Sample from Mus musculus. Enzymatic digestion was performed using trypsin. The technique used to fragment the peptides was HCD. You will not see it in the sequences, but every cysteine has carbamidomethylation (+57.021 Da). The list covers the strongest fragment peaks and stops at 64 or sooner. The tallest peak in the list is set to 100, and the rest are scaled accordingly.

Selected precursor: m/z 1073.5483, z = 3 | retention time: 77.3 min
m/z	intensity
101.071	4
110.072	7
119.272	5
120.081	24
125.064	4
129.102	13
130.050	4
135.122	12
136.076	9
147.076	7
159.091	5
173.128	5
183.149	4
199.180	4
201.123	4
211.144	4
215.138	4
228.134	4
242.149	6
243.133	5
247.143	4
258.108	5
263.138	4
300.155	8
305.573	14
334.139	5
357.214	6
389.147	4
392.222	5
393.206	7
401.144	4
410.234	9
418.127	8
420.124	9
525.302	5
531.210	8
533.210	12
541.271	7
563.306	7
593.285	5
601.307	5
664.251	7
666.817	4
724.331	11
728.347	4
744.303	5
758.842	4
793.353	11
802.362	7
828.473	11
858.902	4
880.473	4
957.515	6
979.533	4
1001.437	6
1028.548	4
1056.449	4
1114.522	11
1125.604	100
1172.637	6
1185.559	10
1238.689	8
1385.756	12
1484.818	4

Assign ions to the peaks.
y1 +Q 147.076, y3 +PL 357.214, y5 +PA 525.302, y7 +FR 828.473, y8 +E 957.515, y9 +A 1028.548, y10 +P 1125.604, y10(2+) 563.306, y11 +I 1238.689, y12 +F 1385.756, y13 +V 1484.818, b3 +AAD 258.108, b7 744.303, b9 +KE 1001.437, b10 +I 1114.522, b11 +A 1185.559, b11(2+) 593.285, b12(2+) +F 666.817, b13(2+) +D 724.331, y1-NH3 130.050, y2-H2O 242.149, y2-NH3 243.133, b14-H2O(2+) 758.842, b15-H2O(2+) 802.362, b16-H2O(2+) 858.902, internal SL-CO 173.128, internal IP-CO 183.149, internal SL 201.123, internal IP 211.144, internal VF 247.143, internal AFD 334.139, internal PAEFR 601.307, immonium Q 101.071, immonium F 120.081

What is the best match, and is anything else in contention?
AADEDELKEIAFDSSLVFIPAEFRPAPLQ
Confidence: 0.99
Alternatives: none close

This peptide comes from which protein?
Collagen alpha-3(VI) chain (Col6a3, E9PWQ3), residues 585 to 613.

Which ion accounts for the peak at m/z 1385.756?
It is y12 at m/z 1385.756: the last 12 residues (FIPAEFRPAPLQ), charge 1+.

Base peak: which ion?
The peak at m/z 1125.604 is y10: the last 10 residues (PAEFRPAPLQ), charge 1+.